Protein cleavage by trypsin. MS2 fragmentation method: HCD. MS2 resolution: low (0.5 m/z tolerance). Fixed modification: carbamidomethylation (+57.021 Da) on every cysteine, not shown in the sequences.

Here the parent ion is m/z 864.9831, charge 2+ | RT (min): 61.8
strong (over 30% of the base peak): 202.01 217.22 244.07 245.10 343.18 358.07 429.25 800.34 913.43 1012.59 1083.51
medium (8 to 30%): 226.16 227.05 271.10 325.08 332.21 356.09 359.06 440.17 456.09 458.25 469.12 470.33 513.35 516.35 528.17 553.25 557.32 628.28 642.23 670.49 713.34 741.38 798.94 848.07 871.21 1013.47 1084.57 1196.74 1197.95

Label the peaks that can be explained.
{"y2": 244.07, "y9": 913.43, "y8": 800.34, "y11": 1083.51, "y10": 1012.59, "b2": 202.01, "y3": 343.18, "a4": 358.07, "y12": 1196.74, "y11 iso1": 1084.57, "y6": 642.23, "b3-H2O": 271.10, "y10 iso1": 1013.47, "y5": 513.35, "y2-H2O": 226.16, "b6-H2O": 628.28, "y16-H2O^2": 798.94, "y7": 713.34, "y3-H2O": 325.08}

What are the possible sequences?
{"NSSPFLAVLSAEGIVPK": "99%"}